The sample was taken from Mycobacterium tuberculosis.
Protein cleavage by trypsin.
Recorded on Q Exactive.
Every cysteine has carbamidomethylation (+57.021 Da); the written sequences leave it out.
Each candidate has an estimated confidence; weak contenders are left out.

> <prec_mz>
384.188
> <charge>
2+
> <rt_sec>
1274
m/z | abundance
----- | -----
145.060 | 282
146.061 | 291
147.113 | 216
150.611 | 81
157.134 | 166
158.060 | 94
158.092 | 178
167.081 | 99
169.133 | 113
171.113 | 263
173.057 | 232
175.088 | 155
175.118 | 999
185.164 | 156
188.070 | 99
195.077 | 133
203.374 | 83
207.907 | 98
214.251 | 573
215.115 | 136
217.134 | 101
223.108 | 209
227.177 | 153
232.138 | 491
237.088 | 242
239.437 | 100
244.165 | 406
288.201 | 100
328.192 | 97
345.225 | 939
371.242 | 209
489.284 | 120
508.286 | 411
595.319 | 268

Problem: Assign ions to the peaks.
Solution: y(1) = 175.118 | y(2) = 232.138 | y(3) = 345.225 | y(4) = 508.286 | y(5) = 595.319 | b(2) = 173.057 | y(1)-NH3 = 158.092 | y(2)-NH3 = 215.115 | y(3)-NH3 = 328.192 | a(2) = 145.060 | int LG = 171.113

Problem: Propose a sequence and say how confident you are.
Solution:
- DGSYLGR (prob. 0.99)

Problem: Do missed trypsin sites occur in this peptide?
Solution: None present.

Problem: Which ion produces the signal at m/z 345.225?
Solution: At m/z 345.225 the ion is y(3), which denotes the last 3 residues (LGR), charge 1+.

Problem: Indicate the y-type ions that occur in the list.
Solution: y1, y2, y3, y4 and y5.

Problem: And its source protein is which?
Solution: Elongation factor P (efp, P9WNM3), residues 178 to 184.